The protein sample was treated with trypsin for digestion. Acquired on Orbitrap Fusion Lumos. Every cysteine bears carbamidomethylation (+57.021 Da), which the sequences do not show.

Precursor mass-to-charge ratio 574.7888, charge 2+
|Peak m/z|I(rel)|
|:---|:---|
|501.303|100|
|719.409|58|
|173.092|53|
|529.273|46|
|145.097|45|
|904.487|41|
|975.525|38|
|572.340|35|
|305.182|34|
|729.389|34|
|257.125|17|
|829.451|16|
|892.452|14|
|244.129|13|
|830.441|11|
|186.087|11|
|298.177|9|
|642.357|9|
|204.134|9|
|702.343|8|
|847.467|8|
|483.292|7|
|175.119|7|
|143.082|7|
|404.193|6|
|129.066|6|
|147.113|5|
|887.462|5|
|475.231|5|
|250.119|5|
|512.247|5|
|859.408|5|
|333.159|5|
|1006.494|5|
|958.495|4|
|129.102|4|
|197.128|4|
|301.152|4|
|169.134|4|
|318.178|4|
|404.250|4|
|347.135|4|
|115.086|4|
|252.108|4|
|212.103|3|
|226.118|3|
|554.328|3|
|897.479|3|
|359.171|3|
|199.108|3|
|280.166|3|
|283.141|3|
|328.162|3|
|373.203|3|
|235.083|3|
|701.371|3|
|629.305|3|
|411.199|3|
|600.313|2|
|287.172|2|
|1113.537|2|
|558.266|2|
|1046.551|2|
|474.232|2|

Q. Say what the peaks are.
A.
175.12 → y1+
529.27 → y5+
642.36 → y6+
729.39 → y7+
892.45 → y8+
1006.49 → y9+
143.08 → b2+
257.13 → b3+
512.25 → y5-NH3+
115.09 → a2+

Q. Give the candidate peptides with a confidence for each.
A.
1. AANYSIPAADR (0.99)